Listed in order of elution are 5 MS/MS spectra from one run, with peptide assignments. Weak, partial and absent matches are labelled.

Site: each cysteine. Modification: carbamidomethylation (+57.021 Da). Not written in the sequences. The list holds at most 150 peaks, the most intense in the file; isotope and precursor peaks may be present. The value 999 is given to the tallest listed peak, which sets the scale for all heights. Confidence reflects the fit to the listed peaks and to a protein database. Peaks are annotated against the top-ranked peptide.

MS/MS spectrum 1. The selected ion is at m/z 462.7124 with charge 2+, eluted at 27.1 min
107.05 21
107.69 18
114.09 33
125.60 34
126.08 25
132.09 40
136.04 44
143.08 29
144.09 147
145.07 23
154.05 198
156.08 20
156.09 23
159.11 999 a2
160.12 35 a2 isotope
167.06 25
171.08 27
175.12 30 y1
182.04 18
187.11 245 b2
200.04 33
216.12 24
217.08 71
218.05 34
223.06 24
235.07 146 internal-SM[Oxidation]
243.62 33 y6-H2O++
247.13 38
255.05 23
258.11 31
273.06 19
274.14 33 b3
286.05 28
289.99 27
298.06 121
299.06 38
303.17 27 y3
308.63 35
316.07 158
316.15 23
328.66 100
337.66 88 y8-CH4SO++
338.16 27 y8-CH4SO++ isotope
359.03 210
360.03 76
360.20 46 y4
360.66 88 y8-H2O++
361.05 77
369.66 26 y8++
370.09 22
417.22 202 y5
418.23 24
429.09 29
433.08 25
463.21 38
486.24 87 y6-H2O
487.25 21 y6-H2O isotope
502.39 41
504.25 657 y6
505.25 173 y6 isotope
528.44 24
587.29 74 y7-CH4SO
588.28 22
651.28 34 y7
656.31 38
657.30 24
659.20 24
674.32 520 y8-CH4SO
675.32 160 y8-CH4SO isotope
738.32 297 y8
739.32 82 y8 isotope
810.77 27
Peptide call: SVSM[Oxidation]SGGAGR
Reliability: very strong
Not ruled out: none

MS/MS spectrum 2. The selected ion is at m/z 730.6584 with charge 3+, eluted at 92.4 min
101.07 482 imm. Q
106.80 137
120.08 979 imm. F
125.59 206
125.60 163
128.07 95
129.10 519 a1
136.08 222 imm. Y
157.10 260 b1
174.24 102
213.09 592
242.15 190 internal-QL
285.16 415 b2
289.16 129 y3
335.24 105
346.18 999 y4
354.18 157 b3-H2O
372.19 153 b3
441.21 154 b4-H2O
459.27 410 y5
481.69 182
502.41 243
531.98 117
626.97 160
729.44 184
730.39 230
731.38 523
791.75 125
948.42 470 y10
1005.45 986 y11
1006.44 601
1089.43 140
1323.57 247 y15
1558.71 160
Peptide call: [Carbamyl]-LQSSSASYGGGFGGGSCQLGGGR
Reliability: weak
Not ruled out: none

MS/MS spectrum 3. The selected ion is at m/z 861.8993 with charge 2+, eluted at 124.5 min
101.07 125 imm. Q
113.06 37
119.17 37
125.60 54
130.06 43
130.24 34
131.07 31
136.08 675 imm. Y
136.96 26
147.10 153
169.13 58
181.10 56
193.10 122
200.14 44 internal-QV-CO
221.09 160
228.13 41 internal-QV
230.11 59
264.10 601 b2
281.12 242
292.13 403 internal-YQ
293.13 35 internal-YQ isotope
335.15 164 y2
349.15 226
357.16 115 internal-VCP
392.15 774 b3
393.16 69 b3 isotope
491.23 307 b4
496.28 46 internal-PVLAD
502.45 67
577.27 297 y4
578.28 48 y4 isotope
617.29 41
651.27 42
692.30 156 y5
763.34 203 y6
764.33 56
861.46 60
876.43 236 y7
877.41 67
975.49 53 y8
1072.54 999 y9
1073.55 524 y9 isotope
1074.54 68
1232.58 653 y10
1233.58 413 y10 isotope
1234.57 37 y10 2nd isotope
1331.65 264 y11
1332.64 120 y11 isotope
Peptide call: [Carbamyl]-GYQVCPVLADIECR
Reliability: strong
Not ruled out: none

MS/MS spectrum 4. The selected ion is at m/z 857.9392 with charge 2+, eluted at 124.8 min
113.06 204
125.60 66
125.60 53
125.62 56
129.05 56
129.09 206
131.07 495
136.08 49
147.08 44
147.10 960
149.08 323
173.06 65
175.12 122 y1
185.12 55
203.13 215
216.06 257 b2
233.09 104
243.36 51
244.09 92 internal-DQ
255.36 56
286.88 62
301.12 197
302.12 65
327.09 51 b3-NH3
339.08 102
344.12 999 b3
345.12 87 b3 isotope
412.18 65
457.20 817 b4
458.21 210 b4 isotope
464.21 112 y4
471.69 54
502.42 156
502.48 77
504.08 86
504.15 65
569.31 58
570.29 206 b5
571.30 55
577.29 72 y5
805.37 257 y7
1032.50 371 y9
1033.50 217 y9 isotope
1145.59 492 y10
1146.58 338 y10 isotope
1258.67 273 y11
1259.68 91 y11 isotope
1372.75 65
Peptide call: [Carbamyl]-GDQLILNLNNISSDR
Reliability: strong
Not ruled out: none

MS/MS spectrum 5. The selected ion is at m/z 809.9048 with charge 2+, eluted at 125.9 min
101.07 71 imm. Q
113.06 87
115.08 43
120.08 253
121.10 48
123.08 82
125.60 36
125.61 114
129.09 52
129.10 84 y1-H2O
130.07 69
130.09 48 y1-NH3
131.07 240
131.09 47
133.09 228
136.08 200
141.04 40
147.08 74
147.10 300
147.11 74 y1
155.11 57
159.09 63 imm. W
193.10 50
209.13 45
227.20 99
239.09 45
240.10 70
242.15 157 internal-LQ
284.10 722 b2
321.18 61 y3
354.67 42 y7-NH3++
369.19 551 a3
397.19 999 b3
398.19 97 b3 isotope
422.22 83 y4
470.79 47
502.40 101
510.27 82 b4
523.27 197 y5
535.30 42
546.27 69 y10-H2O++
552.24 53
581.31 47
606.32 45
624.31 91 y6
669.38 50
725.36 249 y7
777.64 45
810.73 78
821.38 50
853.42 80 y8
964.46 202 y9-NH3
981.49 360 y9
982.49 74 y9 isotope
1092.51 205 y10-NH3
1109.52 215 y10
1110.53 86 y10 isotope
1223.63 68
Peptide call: WN[Ammonia-loss]LLQQQTTTTSSK
Reliability: moderate
Not ruled out: none

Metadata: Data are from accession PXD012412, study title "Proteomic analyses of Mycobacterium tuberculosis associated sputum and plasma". The study covers Mycobacterium tuberculosis and Homo sapiens. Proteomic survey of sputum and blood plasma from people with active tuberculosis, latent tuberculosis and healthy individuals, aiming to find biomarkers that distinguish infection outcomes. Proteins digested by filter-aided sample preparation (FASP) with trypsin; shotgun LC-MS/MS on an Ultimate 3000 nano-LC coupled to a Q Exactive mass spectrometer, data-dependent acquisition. Sample conditions: extract: FASP tryptic digest. Cleaved with trypsin. Run on Q Exactive, fragmented with HCD.